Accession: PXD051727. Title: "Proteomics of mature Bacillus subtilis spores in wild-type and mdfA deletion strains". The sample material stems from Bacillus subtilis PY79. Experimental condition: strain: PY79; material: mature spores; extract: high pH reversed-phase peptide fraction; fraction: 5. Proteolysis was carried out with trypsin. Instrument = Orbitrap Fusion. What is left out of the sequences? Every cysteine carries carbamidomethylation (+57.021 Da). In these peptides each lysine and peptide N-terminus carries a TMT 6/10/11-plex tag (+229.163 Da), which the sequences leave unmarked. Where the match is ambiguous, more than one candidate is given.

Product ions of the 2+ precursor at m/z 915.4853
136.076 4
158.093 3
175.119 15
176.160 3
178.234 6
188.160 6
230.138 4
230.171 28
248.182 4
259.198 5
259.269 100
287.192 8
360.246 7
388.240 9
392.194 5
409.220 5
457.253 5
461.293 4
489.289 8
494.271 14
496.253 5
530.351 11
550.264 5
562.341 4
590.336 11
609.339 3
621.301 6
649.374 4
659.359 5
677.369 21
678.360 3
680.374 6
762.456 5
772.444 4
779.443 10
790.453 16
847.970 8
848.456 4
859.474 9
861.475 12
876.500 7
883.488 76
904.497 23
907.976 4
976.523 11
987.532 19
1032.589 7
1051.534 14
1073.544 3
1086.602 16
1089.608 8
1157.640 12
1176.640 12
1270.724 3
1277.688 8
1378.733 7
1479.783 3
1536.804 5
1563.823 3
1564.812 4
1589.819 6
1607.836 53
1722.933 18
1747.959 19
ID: GTTTSLNM(ox)VALSYAR - very high
PTMs: oxidation on M8
Calculated monoisotopic mass: 1828.9556 Da
Precursor error: +0.3 ppm
Share of listed intensity explained: 56%
Bonds covered: 13 of 14
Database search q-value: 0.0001
Taxon: Bacillus subtilis
Measured neutral mass: 1828.956 Da
Residues whose order the peaks leave open: Y13-A14
Peaks accounted for: 136.076: immonium Y | 158.093: y1-NH3 | 175.119: y1 | 230.171: cleaved tag | 259.198: a1 | 287.192: b1 | 360.246: a2 | 388.240: b2 | 392.194: y3-NH3 | 409.220: y3 | 461.293: a3 | 489.289: b3 | 496.253: y4 | 562.341: a4 | 590.336: b4 | 609.339: y5 | 649.374: a5 | 659.359: b5-H2O | 677.369: b5 | 680.374: y6 | 762.456: a6 | 772.444: b6-H2O | 779.443: y7 | 790.453: b6 | 876.500: a7 | 883.488: precursor-CH4SO++ | 904.497: b7 | 976.523: y9-CH4SO | 987.532: b8-CH4SO | 1051.534: b8 | 1086.602: b9-CH4SO | 1089.608: y10-CH4SO | 1157.640: b10-CH4SO | 1176.640: y11-CH4SO | 1270.724: b11-CH4SO | 1277.688: y12-CH4SO | 1378.733: y13-CH4SO | 1479.783: y14-CH4SO